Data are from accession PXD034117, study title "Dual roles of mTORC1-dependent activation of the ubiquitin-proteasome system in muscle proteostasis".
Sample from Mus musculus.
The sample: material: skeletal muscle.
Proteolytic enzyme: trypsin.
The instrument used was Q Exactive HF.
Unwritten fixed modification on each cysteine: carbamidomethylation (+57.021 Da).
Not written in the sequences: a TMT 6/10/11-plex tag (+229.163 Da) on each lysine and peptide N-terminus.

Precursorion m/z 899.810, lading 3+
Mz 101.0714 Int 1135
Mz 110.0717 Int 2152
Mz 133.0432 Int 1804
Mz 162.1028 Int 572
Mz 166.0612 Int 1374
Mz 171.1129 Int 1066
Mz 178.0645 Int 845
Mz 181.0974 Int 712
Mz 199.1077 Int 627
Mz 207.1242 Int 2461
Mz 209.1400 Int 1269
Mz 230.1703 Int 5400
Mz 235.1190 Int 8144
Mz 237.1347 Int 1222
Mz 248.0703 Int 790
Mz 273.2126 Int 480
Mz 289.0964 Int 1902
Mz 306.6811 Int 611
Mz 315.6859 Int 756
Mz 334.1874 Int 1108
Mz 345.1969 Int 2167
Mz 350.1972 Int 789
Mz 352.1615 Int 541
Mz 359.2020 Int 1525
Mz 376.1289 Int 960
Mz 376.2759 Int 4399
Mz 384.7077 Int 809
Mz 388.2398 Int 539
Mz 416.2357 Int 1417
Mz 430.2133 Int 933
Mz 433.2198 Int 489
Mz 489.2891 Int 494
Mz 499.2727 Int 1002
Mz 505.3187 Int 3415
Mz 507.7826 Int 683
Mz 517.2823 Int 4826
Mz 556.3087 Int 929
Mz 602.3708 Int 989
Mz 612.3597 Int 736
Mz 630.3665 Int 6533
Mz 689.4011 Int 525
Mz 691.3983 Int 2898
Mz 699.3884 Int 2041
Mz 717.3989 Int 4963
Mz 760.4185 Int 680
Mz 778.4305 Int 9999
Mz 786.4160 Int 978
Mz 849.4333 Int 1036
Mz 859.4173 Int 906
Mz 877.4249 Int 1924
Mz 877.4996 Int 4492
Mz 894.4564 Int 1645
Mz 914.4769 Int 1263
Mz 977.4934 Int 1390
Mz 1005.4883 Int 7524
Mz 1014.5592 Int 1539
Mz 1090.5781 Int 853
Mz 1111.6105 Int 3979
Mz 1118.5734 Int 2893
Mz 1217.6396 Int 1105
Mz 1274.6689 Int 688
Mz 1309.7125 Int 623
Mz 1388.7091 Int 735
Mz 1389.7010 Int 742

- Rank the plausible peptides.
  1) DATLSCQIVGNPTPHVSWEK, probability 99%

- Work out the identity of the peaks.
  101.0714 Q immonium, 110.0717 H immonium, 133.0432 C(cam) immonium, 171.1129 int PT-CO, 181.0974 int PT-H2O, 199.1077 int PT, 207.1242 int PH-CO, 209.1400 int HV-CO, 230.1703 cleaved tag, 235.1190 int PH, 237.1347 int HV, 248.0703 int SC, 289.0964 int CQ, 334.1874 int PHV, 345.1969 b1, 376.1289 int SCQ, 376.2759 y1, 388.2398 a2, 416.2357 b2, 433.2198 int PTPH, 489.2891 a3, 499.2727 b3-H2O, 505.3187 y2, 507.7826 y6++, 517.2823 b3, 556.3087 y7++, 602.3708 a4, 612.3597 b4-H2O, 630.3665 b4, 689.4011 a5, 691.3983 y3, 699.3884 b5-H2O, 717.3989 b5, 760.4185 y4-H2O, 778.4305 y4, 849.4333 a6, 859.4173 b6-H2O, 877.4249 b6, 877.4996 y5, 977.4934 a7, 1005.4883 b7, 1014.5592 y6, 1090.5781 a8, 1111.6105 y7, 1118.5734 b8, 1217.6396 b9, 1274.6689 b10, 1309.7125 y9, 1388.7091 b11, 1389.7010 b11 isotope

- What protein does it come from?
  Obscurin (Obscn, A2AAJ9), residues 25 to 44.

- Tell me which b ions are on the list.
  b1, b2, b3, b4, b5, b6, b7, b8, b9, b10 and b11.

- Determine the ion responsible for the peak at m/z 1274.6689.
  At m/z 1274.6689: b10, corresponding to the first 10 residues (DATLSCQIVG), charge 1+.

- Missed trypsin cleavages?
  There are none.